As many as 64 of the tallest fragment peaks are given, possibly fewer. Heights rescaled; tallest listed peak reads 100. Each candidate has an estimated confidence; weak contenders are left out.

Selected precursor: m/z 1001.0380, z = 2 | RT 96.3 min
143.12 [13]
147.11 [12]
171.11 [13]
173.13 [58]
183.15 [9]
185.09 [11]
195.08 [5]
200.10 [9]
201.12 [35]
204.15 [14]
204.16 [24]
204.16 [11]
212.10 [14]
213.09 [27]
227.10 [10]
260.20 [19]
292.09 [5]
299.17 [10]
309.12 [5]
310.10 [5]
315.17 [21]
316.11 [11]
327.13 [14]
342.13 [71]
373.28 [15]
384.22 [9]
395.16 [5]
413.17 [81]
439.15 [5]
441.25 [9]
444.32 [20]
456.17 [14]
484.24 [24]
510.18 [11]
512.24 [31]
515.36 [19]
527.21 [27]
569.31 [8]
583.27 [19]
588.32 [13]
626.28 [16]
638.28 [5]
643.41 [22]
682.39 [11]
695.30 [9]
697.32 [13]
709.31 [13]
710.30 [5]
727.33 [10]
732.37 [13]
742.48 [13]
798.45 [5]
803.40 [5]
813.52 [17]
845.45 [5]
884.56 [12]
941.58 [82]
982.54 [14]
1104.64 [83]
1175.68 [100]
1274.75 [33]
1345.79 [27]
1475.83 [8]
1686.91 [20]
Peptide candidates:
  SINPDEAVAYGAAVQAAILK (confidence 99%)
Modified residues: none | Chemical formula: C89H145N23O29 | Monoisotopic mass: 2000.0579 Da | Precursor error: +1.8 ppm | Share of listed intensity explained: 77% | Backbone bonds with an ion: 16 of 19 | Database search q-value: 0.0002 | Stretches of unproven order: S1-I2, P4-E6
Marked peaks:
147.11 y1
260.20 y2
373.28 y3
444.32 y4
515.36 y5
643.41 y6
742.48 y7
813.52 y8
884.56 y9
941.58 y10
1104.64 y11
1175.68 y12
1274.75 y13
1345.79 y14
1686.91 y17
201.12 b2
315.17 b3
727.33 b7
638.28 b6-H2O
709.31 b7-H2O
710.30 b7-NH3
173.13 a2
143.12 int AV-CO
171.11 int AV
185.09 int PD-CO
200.10 int QA
212.10 int NP
213.09 int PD
299.17 int AVQ
316.11 int DEA
327.13 int NPD
342.13 int PDE
384.22 int QAAI
413.17 int PDEA
456.17 int NPDE
512.24 int PDEAV
583.27 int PDEAVA

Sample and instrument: Digestion was done with trypsin. Instrument for these spectra: Q Exactive.